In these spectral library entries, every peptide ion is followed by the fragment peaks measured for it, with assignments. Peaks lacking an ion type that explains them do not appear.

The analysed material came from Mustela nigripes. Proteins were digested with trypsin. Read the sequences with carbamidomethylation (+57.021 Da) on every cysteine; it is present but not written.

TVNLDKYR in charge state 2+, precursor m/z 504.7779
173.13: 1000 a2
175.12: 80 y1
183.11: 18 b2-H2O
200.14: 72 int. NL-CO
201.12: 181 b2
214.12: 27 int. VN
228.13: 21 int. NL
244.13: 13 int. DK
315.17: 64 b3
338.18: 50 y2
343.16: 16 int. NLD
347.70: 26 y5^2
396.21: 27 y6-NH3^2
404.72: 129 y6^2
445.74: 15 y7-NH3^2
449.25: 19 y3-NH3
454.25: 49 y7^2
466.28: 203 y3
564.28: 26 y4-NH3
581.30: 243 y4
694.39: 181 y5
790.42: 15 y6-H2O
791.41: 184 y6-NH3
808.43: 804 y6
907.50: 25 y7
Confidence in the match: almost certain

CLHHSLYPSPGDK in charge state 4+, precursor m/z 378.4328
208.61: 352 y4^2
244.13: 89 y2-H2O
246.13: 144 a2
262.14: 302 y2
270.11: 374 int. PGD
309.14: 94 b5-H2O^2
318.14: 166 b5^2
319.16: 537 y3
365.68: 300 b6-H2O^2
374.68: 334 b6^2
411.18: 171 b3
416.21: 1000 y4
456.21: 250 b7^2
548.24: 118 b4
617.26: 166 b5-H2O
635.27: 384 b5
720.36: 132 a6
730.34: 359 b6-H2O
748.36: 639 b6
911.42: 160 b7
Confidence in the match: almost certain

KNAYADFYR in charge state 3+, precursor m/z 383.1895
175.12: 735 y1
186.09: 56 int. NA
187.07: 77 int. AD
207.11: 74 int. AY-CO
226.12: 96 b2-NH3
235.11: 350 int. AY
243.14: 124 b2
263.10: 58 int. DF
296.17: 173 b3-H2O
297.15: 213 b3-NH3
314.18: 404 b3
321.16: 288 y2-NH3
338.18: 937 y2
349.15: 197 int. NAY
449.25: 187 a4
459.23: 71 b4-H2O
460.22: 221 b4-NH3
468.22: 78 y3-NH3
477.25: 338 b4
485.25: 1000 y3
520.29: 77 a5
548.28: 141 b5
582.26: 210 y4-H2O
600.28: 720 y4
653.31: 109 y5-H2O
663.31: 119 b6
671.31: 219 y5
Confidence in the match: almost certain

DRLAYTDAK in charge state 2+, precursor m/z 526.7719
200.14: 59 y2-H2O
201.12: 35 y2-NH3
218.15: 489 y2
255.11: 99 b2-NH3
272.14: 65 b2
333.18: 50 y3
368.19: 40 b3-NH3
439.23: 37 b4-NH3
456.26: 94 b4
469.26: 74 y8^2
517.77: 105 parent-H2O^2
591.33: 54 a5
619.32: 99 b5
702.36: 61 b6-H2O
720.37: 210 b6
763.41: 133 y7-H2O
781.40: 40 y7
817.39: 64 b7-H2O
835.39: 1000 b7
878.44: 46 a8
906.43: 96 b8
Confidence in the match: almost certain

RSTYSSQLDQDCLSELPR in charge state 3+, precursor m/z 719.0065
175.12: 356 y1
216.10: 197 int. SQ
244.09: 163 int. DQ
255.14: 163 y2-NH3
272.17: 634 y2
385.26: 322 y3
508.25: 260 b4
514.30: 233 y4
595.28: 323 b5
601.33: 998 y5
654.32: 114 a6
664.31: 117 b6-H2O
682.31: 307 b6
714.42: 325 y6
782.38: 247 a7
810.37: 1000 b7
874.44: 577 y7
895.46: 210 a8
923.46: 347 b8
989.47: 517 y8
1038.48: 517 b9
1100.51: 251 y9-NH3
1117.53: 283 y9
1232.55: 364 y10
Confidence in the match: almost certain

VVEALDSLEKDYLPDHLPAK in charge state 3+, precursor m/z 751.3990
171.15: 1000 a2
199.14: 484 b2
201.12: 115 y2-NH3
229.12: 122 int. VE
315.20: 764 y3
328.19: 117 b3
389.22: 130 y7^2
428.29: 96 y4
463.23: 137 int. LPDH
565.35: 148 y5
777.42: 468 y7
813.43: 95 y14^2
890.52: 95 y8
927.48: 93 y16^2
963.00: 128 y17^2
1018.52: 118 y18-H2O^2
1027.53: 307 y18^2
1053.57: 102 y9
1168.60: 123 y10
1199.62: 121 b11
1296.70: 110 y11
Confidence in the match: almost certain